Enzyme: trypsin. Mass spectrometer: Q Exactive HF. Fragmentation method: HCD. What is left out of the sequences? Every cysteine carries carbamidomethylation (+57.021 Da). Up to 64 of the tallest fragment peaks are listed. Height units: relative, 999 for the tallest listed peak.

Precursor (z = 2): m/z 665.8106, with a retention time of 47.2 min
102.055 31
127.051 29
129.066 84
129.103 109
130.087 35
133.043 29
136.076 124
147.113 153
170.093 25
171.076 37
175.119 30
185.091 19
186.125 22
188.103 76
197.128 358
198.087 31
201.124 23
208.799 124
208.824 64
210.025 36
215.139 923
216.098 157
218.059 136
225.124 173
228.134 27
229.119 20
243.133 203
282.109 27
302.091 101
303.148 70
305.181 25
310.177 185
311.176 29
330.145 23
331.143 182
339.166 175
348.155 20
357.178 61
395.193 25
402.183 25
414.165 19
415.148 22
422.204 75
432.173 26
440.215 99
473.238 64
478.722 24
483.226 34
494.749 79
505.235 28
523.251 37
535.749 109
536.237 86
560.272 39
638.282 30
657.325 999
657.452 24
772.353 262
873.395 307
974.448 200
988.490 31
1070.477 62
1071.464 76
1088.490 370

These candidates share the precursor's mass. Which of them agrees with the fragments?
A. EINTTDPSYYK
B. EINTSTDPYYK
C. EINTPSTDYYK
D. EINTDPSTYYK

A, which is EINTTDPSYYK.

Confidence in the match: confident
Annotation: 102.06 is a1+; 129.10 is y1-H2O+; 130.09 is y1-NH3+; 136.08 is imm Y; 147.11 is y1+; 185.09 is PS internal; 188.10 is NT-CO internal; 198.09 is NT-H2O internal; 215.14 is a2+; 216.10 is NT internal; 225.12 is b2-H2O+; 228.13 is IN internal; 243.13 is b2+; 310.18 is y2+; 330.15 is PSY-H2O internal; 339.17 is b3-H2O+; 348.16 is PSY internal; 357.18 is b3+; 414.17 is SYY internal; 432.17 is NTTD internal; 440.22 is b4-H2O+; 473.24 is y3+; 478.72 is y8-H2O++; 535.75 is y9-H2O++; 536.24 is y9-NH3++; 560.27 is y4+; 657.33 is y5+; 772.35 is y6+; 873.40 is y7+; 974.45 is y8+; 1070.48 is y9-H2O+; 1071.46 is y9-NH3+; 1088.49 is y9+